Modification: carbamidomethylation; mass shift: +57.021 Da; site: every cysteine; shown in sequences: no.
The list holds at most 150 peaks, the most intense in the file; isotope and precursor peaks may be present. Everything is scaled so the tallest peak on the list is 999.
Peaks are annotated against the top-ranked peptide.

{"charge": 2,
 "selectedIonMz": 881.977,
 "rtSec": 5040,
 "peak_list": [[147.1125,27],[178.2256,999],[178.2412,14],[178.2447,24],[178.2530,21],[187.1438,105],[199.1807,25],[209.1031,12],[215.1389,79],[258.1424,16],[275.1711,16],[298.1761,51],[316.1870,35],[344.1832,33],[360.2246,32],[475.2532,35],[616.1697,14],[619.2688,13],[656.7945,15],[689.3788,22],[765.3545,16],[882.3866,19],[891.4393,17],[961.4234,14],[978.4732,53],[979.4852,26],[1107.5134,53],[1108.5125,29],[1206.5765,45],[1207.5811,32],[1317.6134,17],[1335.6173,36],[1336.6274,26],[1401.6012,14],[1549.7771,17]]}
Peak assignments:
* 147.1125 = y1
* 360.2246 = y3
* 475.2532 = y4
* 689.3788 = y6
* 891.4393 = y8
* 978.4732 = y9
* 215.1389 = b2
* 316.1870 = b3
* 298.1761 = b3-H2O
* 187.1438 = a2
* 344.1832 = internal TLE
* 979.4852 = y9+i
Proposed peptides:
* TITLEVKSSDTIDNVK | 99%
PTMs: none | Elemental formula: C75H131N19O29 | Theoretical neutral mass: 1761.9360 Da | Share of listed intensity explained: 26% | Bonds covered: 8 of 15 | Observed mass: 1761.939 Da | Residues whose order the peaks leave open: T1-I2, L4-K7, S9-D10, T11-I12, N14-V15

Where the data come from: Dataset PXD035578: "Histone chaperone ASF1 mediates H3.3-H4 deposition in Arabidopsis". The origin of the sample is Arabidopsis thaliana. Sample details: strain: Col-0; method: IP-MS, 140 min gradient, Orbitrap. Proteins were subjected to digestion with trypsin. The method of fragmentation was HCD.